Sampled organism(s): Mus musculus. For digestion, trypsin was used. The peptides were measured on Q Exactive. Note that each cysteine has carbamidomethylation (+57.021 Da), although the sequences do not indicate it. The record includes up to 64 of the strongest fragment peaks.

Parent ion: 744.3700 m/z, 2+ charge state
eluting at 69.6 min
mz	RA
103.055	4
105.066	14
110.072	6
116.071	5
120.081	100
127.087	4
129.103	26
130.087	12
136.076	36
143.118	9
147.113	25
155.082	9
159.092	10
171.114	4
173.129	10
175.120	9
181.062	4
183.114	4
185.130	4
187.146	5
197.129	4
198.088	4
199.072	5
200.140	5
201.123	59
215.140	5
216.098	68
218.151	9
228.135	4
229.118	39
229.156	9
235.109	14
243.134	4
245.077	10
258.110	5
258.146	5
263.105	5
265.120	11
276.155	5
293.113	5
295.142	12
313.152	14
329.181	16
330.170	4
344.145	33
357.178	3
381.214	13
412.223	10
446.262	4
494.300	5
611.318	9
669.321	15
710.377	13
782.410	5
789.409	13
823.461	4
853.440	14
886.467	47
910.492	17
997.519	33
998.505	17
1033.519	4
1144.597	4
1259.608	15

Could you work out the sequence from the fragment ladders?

Neutral precursor mass: 1486.725 Da, from m/z 744.3700 at charge 2+.

y series | from C-terminus | start H2O + H+ (19.018):
y1 147.113: +128.095 = K
y2 218.151: +71.038 = A
y3 381.214: +163.063 = Y
y4 494.300: +113.086 = L/I
y6 710.377: +216.077 = tentatively D + T, or E + S, order unknown
y7 823.461: +113.084 = L/I
y8 910.492: +87.031 = S
y9 997.519: +87.027 = S
y10 1144.597: +147.078 = F
y11 1259.608: +115.011 = D
Interval from the last y ion to the full peptide (MH+): 228.12 = tentatively D + L/I, or E + V, order unknown

b series read N-terminus first; origin at a proton (1.007):
b2 229.118: +228.111 = tentatively D + L/I, or E + V, or M + P, order unknown
b3 344.145: +115.027 = D

What the steps support is [228.111]DFSSL[216.077]LYAK; they leave the rest open. Any L could be I.

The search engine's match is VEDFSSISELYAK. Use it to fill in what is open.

- VE: calculated 228.111, observed 228.111
- SE: calculated 216.075, observed 216.077
Whole peptide: calculated 1486.719 Da, measured 1486.725.

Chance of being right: 99%
Peak labels: y1 = 147.113, y2 = 218.151, y3 = 381.214, y4 = 494.300, y6 = 710.377, y7 = 823.461, y8 = 910.492, y9 = 997.519, y10 = 1144.597, y11 = 1259.608, b2 = 229.118, b3 = 344.145, y1-H2O = 129.103, y1-NH3 = 130.087, y2-H2O = 200.140, a2 = 201.123, EL-CO internal = 215.140, FS internal = 235.109, EL internal = 243.134, ED internal = 245.077, DF internal = 263.105, imm(F) = 120.081, imm(Y) = 136.076